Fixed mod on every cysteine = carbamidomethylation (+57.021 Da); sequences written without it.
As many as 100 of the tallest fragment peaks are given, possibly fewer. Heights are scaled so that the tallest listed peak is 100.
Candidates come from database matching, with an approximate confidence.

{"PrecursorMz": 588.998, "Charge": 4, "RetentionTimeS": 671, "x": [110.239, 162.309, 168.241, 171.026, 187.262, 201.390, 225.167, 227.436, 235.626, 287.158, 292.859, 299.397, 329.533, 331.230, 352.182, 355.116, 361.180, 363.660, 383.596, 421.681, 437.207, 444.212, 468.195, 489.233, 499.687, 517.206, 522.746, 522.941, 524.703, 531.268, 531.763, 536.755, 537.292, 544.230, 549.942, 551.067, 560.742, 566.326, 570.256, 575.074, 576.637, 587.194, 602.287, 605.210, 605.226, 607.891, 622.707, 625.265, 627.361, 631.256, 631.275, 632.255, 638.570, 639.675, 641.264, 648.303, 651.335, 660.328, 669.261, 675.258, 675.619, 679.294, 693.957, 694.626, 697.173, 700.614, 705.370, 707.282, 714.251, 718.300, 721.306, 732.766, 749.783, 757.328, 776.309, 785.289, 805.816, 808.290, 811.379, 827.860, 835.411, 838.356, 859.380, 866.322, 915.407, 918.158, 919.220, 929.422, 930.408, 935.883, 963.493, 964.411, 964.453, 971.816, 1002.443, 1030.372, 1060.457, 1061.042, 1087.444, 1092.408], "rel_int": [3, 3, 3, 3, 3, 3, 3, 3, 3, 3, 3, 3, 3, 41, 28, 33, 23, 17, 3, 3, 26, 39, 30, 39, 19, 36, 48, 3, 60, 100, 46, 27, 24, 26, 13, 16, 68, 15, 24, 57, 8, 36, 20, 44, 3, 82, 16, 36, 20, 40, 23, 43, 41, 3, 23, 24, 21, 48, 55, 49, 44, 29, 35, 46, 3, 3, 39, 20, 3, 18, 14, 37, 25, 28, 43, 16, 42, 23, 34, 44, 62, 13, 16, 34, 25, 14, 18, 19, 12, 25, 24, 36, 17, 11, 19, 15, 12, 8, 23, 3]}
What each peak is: [(331.230, "y3"), (929.422, "y8"), (693.957, "y18^3"), (468.195, "b4"), (631.275, "b5"), (718.300, "b6"), (631.256, "b11^2"), (805.816, "b14^2"), (363.660, "y6-17^2")]
Peptide call: LCGHYSPGHHDYADCHDALK (0.90)
Modified residues: only the fixed ones
Calculated mass: 2351.9800 Da
Source protein: FERM, ARHGEF and pleckstrin domain-containing protein 2 (FARP2, O94887)
Protein positions: 695-714
Organism: Homo sapiens
Precursor neutral mass: 2351.963 Da
Order taken from the database: L1-C2, G3-H4, P7-D11, A13-D14, C15-D17, A18-K20

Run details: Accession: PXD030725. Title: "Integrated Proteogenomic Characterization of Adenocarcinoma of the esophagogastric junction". Sample from Homo sapiens. Sample conditions: material: esophagogastric junction tissue. Enzymatic digestion was performed using trypsin. Instrument used: autoflex.